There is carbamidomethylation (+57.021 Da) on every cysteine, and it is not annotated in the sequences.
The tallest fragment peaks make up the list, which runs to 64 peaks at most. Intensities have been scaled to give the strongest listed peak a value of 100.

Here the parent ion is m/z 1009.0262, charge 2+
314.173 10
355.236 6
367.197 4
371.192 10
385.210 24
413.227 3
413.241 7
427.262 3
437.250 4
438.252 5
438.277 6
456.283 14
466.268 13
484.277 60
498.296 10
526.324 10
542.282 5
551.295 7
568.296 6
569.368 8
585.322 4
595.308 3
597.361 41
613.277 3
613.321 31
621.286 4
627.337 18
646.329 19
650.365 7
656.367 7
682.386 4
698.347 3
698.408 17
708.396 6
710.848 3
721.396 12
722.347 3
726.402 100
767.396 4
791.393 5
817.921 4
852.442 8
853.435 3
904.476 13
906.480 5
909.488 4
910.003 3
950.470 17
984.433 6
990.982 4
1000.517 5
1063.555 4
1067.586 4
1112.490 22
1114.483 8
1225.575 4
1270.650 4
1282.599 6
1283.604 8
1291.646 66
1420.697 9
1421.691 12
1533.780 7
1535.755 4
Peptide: EAIAVLEPMLNDAVNYVR (prob. 99%)
Modifications: none; Elemental formula: C89H145N23O28S; Theoretical neutral mass: 2016.0350 Da; Intensity explained: 67%; Backbone bonds with an ion: 11 of 17
Labelled peaks:
b3 314.17
int. AIAV 355.24
b4-H2O 367.20
b4 385.21
int. AVLE 413.24
y3 437.25
a5 456.28
b5-H2O 466.27
b5 484.28
y4 551.30
a6 569.37
b6 597.36
y11^2+ 646.33
y5 650.37
a7 698.41
b7-H2O 708.40
y12^2+ 710.85
y6 721.40
b7 726.40
y13^2+ 767.40
y15^2+ 852.44
y8 950.47
prec-NH3^2+ 1000.52
y9 1063.56
b10 1067.59
y11 1291.65
y12 1420.70
y12 13C 1421.69
y13 1533.78
Likely co-fragmented peptide: GIITDSFGIGADFDSEIMK/2 at m/z 1008.49, with b8 791.39, b9 904.48, y8 984.43, y10 1112.49, y11 1225.58, y12 1282.60

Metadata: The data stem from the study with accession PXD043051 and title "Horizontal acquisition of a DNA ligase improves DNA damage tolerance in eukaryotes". The biological source of the sample is Adineta vaga. Recorded for this sample: material: whole animal soluble protein extract. Protease: trypsin. The data come from timsTOF Pro.